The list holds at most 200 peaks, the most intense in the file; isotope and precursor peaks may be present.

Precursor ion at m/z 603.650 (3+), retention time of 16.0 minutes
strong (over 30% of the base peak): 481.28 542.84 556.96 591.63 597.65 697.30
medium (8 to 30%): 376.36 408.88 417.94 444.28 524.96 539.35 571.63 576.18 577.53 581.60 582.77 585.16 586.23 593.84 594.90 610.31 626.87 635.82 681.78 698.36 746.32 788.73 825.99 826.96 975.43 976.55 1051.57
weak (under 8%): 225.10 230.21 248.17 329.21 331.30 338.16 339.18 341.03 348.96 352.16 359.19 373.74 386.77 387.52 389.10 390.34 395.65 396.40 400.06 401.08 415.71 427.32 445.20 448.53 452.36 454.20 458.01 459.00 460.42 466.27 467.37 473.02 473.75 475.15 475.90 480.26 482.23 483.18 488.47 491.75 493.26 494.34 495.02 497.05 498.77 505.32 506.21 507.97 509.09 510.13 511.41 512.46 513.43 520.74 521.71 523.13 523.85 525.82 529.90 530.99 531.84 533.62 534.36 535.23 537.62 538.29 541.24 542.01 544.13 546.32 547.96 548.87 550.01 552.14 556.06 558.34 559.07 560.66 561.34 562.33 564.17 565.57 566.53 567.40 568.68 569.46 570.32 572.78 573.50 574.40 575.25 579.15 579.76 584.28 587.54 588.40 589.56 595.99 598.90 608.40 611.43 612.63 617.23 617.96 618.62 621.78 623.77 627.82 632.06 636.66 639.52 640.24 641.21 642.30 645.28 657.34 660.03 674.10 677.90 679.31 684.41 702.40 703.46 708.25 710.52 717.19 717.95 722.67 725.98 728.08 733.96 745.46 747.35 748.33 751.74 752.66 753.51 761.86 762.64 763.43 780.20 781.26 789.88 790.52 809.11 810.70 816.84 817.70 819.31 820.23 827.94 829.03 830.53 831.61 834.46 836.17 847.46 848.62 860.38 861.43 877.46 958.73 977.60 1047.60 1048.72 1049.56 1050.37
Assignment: [+229.1629]-C[+57.0215]SVK[+42.0106]NDHSAYK[+229.1629]
ID confidence: very strong
Modifications: a TMT 6/10/11-plex tag on the N-terminus, carbamidomethylation on C1, acetylation on K4 and a TMT 6/10/11-plex tag on K11
Elemental formula: C72[13C]8H127N19[15N]2O24S
Share of listed intensity explained: 41%
Cleavages seen: 8 of 10
Order not shown by the fragments: C1-V3
Fragment annotation:
376.36: y1
408.88: y5-H2O++
417.94: y5++
539.35: y2
556.96: b7++
576.18: b3
591.63: b8-H2O++ or b8-NH3++
597.65: prec-H2O+++
610.31: y3
611.43: y3 M+1
626.87: b9-H2O++
635.82: b9++
697.30: y4
698.36: y4 M+1
746.32: b4
747.35: b4 M+1
834.46: y5
860.38: b5
861.43: b5 M+1
975.43: b6
976.55: b6 M+1

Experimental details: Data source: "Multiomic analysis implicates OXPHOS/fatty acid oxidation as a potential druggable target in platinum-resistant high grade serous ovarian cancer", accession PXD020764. Sample species: Homo sapiens. Enzyme: trypsin. Instrument: Orbitrap Fusion, CID. Fragment m/z values are accurate only to about 0.5.